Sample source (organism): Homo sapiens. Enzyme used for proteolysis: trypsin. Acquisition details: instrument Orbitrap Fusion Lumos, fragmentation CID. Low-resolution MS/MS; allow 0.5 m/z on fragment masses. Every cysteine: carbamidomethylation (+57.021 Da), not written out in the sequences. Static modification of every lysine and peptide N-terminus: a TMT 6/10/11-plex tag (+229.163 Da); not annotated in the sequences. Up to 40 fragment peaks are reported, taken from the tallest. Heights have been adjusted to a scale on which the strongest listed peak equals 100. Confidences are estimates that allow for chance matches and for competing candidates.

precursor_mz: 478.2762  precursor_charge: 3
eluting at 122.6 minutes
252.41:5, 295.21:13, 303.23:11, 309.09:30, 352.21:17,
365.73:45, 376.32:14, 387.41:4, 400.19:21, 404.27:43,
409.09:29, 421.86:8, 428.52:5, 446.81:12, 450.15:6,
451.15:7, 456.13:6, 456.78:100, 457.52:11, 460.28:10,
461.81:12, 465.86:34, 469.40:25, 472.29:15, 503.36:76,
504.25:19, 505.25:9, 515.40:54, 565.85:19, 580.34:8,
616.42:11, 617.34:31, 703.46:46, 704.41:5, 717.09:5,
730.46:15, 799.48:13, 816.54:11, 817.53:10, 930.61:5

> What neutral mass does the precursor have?
Computed: 1431.807 Da. Method: (m/z − 1.00728) × 3.

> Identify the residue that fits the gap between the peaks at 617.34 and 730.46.
The gap amounts to 113.12; the matching residue is leucine or isoleucine (L/I) at residue mass 113.08.

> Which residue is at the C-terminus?
Arginine [R].

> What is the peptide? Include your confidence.
NCIISLVTQR [0.99]

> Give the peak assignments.
y4 (503.36) | b7++ (515.40) | y6 (703.46) | b4++ (365.73) | y3 (404.27) | b3 (617.34) | y5++ or b3++ (309.09) | y7++ or b5++ (409.09) | b8++ (565.85) | y6++ (352.21) | precursor-H2O+++ (472.29) | b4 (730.46) | b5-H2O or y7-NH3 (799.48) | y7 (816.54) | y2 (303.23) | y5 (616.42) | b6 (930.61) | y6 13C (704.41) | y4++ (252.41)

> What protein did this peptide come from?
Exosome complex component RRP4 (EXOSC2, Q13868), residues 239 to 248.

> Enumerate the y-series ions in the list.
y2, y3, y4, y5, y6 and y7.

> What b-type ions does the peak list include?
b3, b4, b6, b7 and b8.